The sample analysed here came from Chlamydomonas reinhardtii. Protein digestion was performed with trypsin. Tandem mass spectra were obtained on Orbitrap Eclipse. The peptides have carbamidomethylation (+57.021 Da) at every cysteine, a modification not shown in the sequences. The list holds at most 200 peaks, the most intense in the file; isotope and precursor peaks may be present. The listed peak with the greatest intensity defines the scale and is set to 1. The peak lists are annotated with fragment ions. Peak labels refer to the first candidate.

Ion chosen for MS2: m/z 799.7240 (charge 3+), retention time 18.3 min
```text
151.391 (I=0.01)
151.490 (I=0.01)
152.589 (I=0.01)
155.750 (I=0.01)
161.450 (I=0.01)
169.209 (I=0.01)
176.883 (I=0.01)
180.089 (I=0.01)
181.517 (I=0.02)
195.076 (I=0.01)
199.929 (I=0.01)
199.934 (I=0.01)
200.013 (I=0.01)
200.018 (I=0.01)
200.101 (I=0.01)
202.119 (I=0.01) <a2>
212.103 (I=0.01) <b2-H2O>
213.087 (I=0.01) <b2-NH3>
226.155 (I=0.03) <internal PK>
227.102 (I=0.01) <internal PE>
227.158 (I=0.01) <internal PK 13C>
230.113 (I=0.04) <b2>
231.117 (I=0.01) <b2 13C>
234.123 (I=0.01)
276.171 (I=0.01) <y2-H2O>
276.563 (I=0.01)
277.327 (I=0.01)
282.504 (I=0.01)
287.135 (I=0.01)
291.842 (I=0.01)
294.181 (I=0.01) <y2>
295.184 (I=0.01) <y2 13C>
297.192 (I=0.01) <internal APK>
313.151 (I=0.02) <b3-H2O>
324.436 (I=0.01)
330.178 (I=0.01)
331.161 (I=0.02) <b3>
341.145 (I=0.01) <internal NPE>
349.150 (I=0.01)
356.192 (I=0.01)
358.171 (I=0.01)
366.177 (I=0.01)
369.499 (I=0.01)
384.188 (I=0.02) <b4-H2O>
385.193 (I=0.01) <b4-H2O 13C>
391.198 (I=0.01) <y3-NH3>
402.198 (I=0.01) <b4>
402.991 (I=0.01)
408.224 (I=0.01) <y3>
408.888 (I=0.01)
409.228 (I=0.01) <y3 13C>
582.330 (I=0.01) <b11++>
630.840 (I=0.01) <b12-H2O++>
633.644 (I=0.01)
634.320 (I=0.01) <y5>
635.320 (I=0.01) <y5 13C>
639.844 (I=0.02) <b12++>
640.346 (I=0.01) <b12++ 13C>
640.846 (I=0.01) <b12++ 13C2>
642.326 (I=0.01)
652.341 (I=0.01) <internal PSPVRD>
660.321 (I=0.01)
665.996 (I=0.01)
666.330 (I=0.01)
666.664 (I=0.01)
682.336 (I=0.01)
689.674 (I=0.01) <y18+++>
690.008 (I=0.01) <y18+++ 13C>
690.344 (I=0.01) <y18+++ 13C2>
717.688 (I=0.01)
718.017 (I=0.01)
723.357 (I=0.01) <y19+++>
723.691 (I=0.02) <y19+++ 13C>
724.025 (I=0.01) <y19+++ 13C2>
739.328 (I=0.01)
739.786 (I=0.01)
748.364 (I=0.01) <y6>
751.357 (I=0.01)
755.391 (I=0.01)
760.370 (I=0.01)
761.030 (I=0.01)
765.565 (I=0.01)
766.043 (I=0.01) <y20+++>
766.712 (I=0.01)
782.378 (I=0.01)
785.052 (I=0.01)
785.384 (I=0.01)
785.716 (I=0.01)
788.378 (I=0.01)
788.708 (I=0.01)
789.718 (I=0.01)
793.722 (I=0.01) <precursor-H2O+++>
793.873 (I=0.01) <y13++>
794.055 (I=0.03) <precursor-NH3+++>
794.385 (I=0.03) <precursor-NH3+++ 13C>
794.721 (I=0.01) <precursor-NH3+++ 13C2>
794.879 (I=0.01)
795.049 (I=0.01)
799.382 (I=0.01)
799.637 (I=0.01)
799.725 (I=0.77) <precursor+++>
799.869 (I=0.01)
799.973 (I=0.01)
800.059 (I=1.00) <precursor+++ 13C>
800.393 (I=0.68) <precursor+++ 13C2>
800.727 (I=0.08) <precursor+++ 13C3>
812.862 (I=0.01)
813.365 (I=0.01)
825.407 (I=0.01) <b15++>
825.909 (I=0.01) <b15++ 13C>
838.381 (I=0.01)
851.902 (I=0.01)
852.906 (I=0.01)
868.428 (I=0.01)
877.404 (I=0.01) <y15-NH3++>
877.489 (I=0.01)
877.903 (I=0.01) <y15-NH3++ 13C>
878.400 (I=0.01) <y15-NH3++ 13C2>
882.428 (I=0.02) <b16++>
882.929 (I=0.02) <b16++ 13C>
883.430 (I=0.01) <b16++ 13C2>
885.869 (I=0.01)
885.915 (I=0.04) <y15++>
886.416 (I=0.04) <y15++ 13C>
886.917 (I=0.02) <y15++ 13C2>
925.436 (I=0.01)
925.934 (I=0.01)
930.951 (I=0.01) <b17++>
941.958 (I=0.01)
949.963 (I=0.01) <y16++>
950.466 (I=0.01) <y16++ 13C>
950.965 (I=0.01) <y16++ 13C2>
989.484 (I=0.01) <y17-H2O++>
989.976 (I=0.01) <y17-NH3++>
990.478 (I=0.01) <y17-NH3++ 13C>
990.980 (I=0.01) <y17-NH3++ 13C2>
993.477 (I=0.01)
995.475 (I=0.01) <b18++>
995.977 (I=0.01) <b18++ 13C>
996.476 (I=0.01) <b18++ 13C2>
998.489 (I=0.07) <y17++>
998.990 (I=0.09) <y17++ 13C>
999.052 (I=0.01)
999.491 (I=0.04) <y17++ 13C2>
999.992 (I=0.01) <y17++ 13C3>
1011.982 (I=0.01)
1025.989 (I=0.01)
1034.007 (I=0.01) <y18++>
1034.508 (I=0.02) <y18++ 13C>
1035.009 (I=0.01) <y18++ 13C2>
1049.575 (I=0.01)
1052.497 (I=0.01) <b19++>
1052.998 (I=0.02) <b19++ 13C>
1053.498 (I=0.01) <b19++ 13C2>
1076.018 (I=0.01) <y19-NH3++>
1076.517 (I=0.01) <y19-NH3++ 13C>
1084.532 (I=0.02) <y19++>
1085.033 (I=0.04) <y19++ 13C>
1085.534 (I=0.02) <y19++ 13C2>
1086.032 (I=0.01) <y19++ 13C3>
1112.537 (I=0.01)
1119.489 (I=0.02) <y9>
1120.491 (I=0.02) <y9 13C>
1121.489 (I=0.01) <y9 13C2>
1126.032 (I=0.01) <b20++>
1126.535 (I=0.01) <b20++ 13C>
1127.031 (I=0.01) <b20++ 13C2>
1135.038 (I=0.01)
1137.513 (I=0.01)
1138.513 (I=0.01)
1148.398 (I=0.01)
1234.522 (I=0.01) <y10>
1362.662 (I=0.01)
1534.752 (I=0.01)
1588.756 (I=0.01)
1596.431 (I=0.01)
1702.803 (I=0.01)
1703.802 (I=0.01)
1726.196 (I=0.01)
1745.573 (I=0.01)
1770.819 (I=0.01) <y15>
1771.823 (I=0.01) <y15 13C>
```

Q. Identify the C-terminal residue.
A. Lysine, symbol K.

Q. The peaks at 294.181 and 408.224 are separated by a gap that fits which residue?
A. A residue mass of 114.043, that of asparagine (N), matches the observed gap of 114.043.

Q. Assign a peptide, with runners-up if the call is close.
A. TQTAPKPSPVRDPCNNPENFK
Assignment confidence: 99%
Alternative assignments: -